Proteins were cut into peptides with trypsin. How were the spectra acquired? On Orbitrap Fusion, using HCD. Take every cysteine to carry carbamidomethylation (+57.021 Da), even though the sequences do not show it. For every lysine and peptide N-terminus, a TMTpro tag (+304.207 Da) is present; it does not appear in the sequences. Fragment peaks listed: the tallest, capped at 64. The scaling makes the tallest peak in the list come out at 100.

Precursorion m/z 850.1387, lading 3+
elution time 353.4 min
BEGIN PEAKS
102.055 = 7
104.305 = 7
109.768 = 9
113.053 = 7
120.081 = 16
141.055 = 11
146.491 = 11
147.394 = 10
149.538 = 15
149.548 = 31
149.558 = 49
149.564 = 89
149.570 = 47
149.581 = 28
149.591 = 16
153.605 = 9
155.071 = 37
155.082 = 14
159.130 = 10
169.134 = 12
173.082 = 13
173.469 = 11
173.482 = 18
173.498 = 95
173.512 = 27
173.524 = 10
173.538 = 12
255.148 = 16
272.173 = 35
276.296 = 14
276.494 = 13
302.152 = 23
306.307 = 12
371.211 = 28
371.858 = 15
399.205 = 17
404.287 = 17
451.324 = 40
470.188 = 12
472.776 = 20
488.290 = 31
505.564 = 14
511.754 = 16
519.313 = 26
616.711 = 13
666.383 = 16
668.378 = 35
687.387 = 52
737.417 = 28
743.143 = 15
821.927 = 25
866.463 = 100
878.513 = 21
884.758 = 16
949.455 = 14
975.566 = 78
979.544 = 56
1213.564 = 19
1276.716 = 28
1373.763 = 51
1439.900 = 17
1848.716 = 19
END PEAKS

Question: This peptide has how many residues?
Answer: Its length is 21 residues.

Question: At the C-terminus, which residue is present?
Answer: Arginine [R].

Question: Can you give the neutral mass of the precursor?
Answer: Neutral mass = 3 × (m/z − 1.00728) = 2547.394 Da.

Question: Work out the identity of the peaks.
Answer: 102.055 [imm. E], 120.081 [imm. F], 255.148 [y2-NH3], 272.173 [y2], 302.152 [int PGF], 399.205 [int PPGF], 404.287 [b1], 488.290 [y9^2], 519.313 [b2], 666.383 [b3], 668.378 [y6], 687.387 [y13^2], 737.417 [b4], 866.463 [b5], 878.513 [y8], 975.566 [y9], 979.544 [b6], 1276.716 [y12], 1373.763 [y13]

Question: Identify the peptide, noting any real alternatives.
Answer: VDFAELPVPPGFPPIPGLEPR
Conf.: 99%